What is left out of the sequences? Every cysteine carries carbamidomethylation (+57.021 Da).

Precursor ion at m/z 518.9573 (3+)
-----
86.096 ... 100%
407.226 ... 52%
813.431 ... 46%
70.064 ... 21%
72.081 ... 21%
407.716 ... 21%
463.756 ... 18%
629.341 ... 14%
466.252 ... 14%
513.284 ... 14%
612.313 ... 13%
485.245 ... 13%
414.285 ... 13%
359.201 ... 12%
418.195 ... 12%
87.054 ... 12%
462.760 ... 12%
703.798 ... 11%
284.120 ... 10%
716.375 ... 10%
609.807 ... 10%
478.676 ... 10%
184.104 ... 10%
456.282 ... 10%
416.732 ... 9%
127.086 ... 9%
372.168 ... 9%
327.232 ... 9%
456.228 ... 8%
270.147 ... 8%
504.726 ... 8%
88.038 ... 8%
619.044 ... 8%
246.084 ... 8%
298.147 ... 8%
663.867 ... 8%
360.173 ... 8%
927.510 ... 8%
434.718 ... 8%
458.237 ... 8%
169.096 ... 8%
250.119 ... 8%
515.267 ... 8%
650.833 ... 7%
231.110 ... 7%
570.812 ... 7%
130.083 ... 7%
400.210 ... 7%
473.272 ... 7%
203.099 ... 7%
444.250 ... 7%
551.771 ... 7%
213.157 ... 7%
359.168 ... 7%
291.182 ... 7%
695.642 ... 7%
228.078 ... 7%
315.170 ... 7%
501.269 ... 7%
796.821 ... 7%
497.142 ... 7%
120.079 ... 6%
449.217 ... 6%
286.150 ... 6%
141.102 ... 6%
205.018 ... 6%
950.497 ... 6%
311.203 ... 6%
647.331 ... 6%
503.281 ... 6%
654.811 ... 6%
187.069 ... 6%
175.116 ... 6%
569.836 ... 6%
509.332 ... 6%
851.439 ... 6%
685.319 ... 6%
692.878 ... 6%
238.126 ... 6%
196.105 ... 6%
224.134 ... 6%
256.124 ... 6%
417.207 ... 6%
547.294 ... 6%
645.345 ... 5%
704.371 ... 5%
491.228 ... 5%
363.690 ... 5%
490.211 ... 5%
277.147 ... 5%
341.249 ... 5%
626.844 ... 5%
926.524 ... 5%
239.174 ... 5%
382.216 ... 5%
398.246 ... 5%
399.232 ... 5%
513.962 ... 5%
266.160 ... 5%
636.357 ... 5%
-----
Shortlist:
  K(carb)GGMIVLPAGIYHR 90%
Mass error: +0.0 ppm; Share of listed intensity explained: 38%; From protein: Acireductone dioxygenase (L484_013321, W9SLZ2); Position in protein: 486-499; Measured neutral mass: 1553.850 Da; Order not shown by the fragments: K1-G2, I5-V6, G10-I11, Y12-H13
Fragment annotation: Imm-L/I (86.096), y7^2 (407.226), y7 (813.431), Imm-P (70.064), Imm-V (72.081), y8^2 (463.756), b6 (629.341), parent-NH3^3 (513.284), b6-NH3 (612.313), y6 (716.375), y12^2 (663.867), b6^2 (315.170), b3 (286.150), b10-NH3 (950.497), y1 (175.116), y10^2 (569.836), y3^2 (238.126), y5 (645.345), y11-NH3^2 (626.844), y8 (926.524)

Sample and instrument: The material is from Morus alba. The sample: material: suspension culture cells; extract: total protein, phenol extraction, tryptic digest. The protease used was trypsin. The spectra come from 6550 iFunnel Q-TOF LC/MS, and fragmentation was by CID.